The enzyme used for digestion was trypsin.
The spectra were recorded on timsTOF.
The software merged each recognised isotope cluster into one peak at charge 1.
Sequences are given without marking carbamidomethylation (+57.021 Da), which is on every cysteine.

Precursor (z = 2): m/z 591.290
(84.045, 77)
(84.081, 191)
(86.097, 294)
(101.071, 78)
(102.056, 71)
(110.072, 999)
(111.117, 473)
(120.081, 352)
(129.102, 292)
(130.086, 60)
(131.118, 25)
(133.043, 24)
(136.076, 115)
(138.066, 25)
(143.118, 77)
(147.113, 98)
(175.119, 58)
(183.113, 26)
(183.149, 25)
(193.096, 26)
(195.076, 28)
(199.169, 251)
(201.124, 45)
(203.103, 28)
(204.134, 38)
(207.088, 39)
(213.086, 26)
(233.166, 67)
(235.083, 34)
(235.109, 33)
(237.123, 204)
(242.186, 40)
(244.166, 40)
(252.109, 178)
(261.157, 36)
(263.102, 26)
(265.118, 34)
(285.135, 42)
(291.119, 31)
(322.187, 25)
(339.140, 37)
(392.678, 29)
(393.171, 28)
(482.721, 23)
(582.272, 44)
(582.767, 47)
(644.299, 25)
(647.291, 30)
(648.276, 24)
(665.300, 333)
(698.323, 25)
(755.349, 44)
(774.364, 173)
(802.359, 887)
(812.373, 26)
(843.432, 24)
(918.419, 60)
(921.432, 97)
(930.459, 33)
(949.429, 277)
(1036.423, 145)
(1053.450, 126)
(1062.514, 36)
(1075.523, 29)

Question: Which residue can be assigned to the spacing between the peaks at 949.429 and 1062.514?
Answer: The two peaks differ by 113.085; this matches leucine or isoleucine (L/I), residue mass 113.084.

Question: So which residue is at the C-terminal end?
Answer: Threonine, T.

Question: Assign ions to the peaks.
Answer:
* 843.432 = y8
* 930.459 = y9
* 252.109 = b2
* 339.140 = b3
* 665.300 = b7
* 802.359 = b8
* 949.429 = b9
* 1062.514 = b10
* 102.056 = y1-H2O
* 235.083 = b2-NH3
* 647.291 = b7-H2O
* 648.276 = b7-NH3
* 392.678 = b8-H2O++
* 393.171 = b8-NH3++
* 774.364 = a8
* 921.432 = a9
* 233.166 = internal FI-CO
* 261.157 = internal FI
* 285.135 = internal HF
* 86.097 = L/I immonium
* 110.072 = H immonium
* 120.081 = F immonium

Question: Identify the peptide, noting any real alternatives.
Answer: HNSPSAAHFIT
P(correct): 98%

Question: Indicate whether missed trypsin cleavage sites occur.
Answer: No missed cleavages.

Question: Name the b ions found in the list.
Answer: b2, b3, b7, b8, b9 and b10.